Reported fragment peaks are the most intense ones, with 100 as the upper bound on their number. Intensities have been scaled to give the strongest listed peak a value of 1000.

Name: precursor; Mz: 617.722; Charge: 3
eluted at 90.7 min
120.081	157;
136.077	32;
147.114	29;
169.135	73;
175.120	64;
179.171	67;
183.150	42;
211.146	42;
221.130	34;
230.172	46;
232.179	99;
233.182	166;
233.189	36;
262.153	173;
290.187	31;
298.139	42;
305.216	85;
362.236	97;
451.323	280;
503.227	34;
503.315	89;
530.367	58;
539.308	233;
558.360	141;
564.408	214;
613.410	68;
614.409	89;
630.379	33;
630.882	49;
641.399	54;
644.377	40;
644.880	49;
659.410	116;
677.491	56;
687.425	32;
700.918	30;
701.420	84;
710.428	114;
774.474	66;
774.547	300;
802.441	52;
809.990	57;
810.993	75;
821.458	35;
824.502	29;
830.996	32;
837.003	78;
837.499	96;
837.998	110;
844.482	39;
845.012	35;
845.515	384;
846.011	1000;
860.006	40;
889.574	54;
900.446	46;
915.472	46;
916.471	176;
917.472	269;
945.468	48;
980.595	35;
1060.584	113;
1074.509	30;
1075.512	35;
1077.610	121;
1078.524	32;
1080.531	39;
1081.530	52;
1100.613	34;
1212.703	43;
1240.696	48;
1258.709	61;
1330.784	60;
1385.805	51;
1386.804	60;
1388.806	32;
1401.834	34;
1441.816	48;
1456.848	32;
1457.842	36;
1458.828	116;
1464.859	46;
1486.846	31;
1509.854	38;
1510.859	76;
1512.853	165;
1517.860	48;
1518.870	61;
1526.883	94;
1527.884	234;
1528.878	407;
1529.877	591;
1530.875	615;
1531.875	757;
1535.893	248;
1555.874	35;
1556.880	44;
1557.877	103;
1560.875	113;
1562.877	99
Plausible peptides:
#1 (+304.21)-GPVTFRDPLLK(+304.21) (0.99)
Elemental formula: C74[13C]14H145N17[15N]4O21
Calculated mass: 1850.1275 Da
Bonds covered: 8 of 10
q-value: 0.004
Residues whose order the peaks leave open: P2-V3, F5-R6
Annotated peaks:
120.081: immonium F
305.216: tag ion
362.236: b1+
451.323: y1+
530.367: a3+
539.308: b7++
558.360: b3+
564.408: y2+
641.399: b4-H2O+
644.377: b9++
644.880: b9++ isotope
659.410: b4+
677.491: y3+
700.918: b10++
774.547: y4+
889.574: y5+
1060.584: b7-NH3+
1077.610: b7+

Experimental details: This one is from Mus musculus. Experimental condition: run type: fraction series; material: hippocampus; fraction: 12. The sample was digested using trypsin. The peptide ions were fragmented by HCD; the mass spectrometer was Orbitrap Exploris 480.